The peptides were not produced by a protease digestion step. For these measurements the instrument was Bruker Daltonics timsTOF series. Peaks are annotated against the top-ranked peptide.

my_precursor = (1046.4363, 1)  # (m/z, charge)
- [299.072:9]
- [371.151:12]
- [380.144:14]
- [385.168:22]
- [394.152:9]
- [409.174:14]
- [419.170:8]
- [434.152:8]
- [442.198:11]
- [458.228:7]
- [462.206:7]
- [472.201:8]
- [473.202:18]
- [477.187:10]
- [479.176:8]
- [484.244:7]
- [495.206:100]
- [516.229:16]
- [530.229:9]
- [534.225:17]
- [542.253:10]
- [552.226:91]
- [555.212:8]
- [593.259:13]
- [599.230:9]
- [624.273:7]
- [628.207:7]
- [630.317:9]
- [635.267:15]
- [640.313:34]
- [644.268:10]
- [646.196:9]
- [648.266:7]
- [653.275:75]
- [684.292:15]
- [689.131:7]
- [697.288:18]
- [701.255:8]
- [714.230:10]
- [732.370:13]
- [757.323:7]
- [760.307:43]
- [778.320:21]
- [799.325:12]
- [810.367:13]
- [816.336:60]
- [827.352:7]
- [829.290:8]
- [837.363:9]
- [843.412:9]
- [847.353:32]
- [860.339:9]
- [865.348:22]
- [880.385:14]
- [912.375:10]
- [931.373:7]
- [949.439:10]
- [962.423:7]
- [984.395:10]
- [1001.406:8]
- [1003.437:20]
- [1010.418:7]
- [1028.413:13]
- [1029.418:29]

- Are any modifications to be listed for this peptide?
  Modifications to report: none.

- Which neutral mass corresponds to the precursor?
  Computed: 1045.429 Da. Method: (m/z − 1.00728) × 1.

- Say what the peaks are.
  internal-GPES = 371.151; y_3-H2O = 380.144; internal-TGPE = 385.168; internal-EYT = 394.152; y_4-H2O = 477.187; b_4 = 495.206; b_5 = 552.226; y_6-H2O = 635.267; y_6 = 653.275; b_7-H2O = 760.307; b_7 = 778.320; y_7 = 816.336; a_8 = 837.363; b_8 = 865.348; p-H2O = 1028.413

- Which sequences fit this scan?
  {"TEYTGPESY": "90%"}